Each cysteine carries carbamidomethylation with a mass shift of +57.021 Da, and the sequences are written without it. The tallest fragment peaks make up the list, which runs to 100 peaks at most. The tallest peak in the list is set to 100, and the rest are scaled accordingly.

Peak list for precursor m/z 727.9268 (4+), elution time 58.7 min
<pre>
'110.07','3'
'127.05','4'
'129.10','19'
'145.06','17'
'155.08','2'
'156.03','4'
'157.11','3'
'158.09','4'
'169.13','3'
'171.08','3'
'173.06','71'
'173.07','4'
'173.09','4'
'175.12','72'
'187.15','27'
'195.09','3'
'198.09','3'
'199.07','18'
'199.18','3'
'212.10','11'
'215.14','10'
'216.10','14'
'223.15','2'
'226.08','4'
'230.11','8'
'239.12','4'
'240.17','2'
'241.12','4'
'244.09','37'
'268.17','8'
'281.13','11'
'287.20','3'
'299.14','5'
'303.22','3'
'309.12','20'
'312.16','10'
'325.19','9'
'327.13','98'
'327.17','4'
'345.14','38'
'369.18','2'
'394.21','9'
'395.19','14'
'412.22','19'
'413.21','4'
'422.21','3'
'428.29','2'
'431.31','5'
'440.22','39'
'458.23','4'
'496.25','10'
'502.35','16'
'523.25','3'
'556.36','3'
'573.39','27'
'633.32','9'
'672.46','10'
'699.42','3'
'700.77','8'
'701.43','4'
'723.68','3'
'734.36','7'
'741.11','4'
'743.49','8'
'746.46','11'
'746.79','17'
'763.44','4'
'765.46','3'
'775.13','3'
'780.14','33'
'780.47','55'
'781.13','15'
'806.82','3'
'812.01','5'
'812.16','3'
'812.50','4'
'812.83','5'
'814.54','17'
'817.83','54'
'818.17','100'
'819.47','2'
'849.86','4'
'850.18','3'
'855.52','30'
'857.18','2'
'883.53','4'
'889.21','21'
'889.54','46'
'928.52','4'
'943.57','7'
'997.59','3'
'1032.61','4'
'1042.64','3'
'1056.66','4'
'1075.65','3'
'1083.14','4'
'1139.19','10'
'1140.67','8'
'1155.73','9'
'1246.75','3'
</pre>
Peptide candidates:
  DGATILTHAYSRVVLRVLEAAVAAKKR - firm, 99%
Modifications: none | Precursor error: +0.4 ppm | Matched intensity: 74% | Taxon: Homo sapiens | Precursor neutral mass: 2907.678 Da | Stretches of unproven order: D1-G2, A9-R16
Interpreted peaks: 175.12 -> y1; 303.22 -> y2; 431.31 -> y3; 502.35 -> y4; 573.39 -> y5; 287.20 -> y5(2+); 672.46 -> y6; 743.49 -> y7; 814.54 -> y8; 943.57 -> y9; 1056.66 -> y10; 1155.73 -> y11; 700.77 -> y19(3+); 746.46 -> y20(3+); 780.14 -> y21(3+); 817.83 -> y22(3+); 855.52 -> y23(3+); 889.21 -> y24(3+); 173.06 -> b2; 244.09 -> b3; 345.14 -> b4; 458.23 -> b5; 157.11 -> y1-H2O; 158.09 -> y1-NH3; 556.36 -> y5-NH3; 226.08 -> b3-H2O; 327.13 -> b4-H2O; 440.22 -> b5-H2O; 145.06 -> a2; 216.10 -> a3; 723.68 -> precursor-NH3(4+); 155.08 -> AT-H2O internal; 173.09 -> AT internal; 187.15 -> TI-CO internal; 212.10 -> GAT-H2O internal; 215.14 -> TI internal; 230.11 -> GAT internal; 239.12 -> TH internal; 110.07 -> immonium H; 746.79 -> y20(3+) M+1; 780.47 -> y21(3+) M+1; 818.17 -> y22(3+) M+1; 889.54 -> y24(3+) M+1

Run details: Species of origin: Homo sapiens. Protease for the digest: trypsin. The technique used to fragment the peptides was HCD.